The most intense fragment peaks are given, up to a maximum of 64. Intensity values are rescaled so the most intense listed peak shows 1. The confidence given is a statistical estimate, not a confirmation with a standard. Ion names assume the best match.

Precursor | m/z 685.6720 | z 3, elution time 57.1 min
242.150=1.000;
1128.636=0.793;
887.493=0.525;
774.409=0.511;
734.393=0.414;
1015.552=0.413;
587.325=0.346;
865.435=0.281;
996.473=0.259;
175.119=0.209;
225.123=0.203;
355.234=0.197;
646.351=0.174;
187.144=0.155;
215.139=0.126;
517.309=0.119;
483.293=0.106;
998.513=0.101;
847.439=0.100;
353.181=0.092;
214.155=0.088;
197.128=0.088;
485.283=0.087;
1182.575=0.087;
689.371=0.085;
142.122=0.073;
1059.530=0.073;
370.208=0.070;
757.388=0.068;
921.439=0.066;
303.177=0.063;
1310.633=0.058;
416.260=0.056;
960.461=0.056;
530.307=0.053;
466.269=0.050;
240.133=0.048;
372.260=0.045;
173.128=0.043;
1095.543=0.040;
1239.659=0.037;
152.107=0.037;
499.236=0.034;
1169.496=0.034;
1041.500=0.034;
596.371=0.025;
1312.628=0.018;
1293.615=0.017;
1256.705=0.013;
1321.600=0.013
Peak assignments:
m/z 175.119: y1
m/z 187.144: a2
m/z 197.128: b2-H2O
m/z 215.139: b2
m/z 530.307: y4
m/z 587.325: y5
m/z 734.393: y6
m/z 865.435: y7
m/z 960.461: b9
m/z 996.473: y8
m/z 1059.530: b10
m/z 1095.543: y9
m/z 1182.575: y10
m/z 1293.615: y11-NH3
m/z 1310.633: y11
m/z 1321.600: b12
Ranking:
#1 LTSDAEKQSVMMFGQNLR | high
Modifications: none; Calculated monoisotopic mass: 2053.9925 Da; Error: +0.8 ppm; From protein: S1 RNA-binding domain-containing protein 1 (Srbd1, Q497V5); Position in protein: 504-521
Likely also present: IQLQIQETLQR/2 at m/z 685.39, with b2 242.150, y2 303.177, b3 355.234, y3 416.260, b4 483.293, y4 517.309, y5 646.351, y6 774.409, y7 887.493, y8 1015.552, y9 1128.636

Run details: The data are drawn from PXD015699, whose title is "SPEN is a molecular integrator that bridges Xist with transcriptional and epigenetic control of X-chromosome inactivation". organism=Mus musculus. Sample details: material: nuclear extract; extract: GFP-trap immunoprecipitate. The digest was prepared with trypsin. Spectra were acquired by HCD fragmentation; the instrument was Q Exactive HF-X.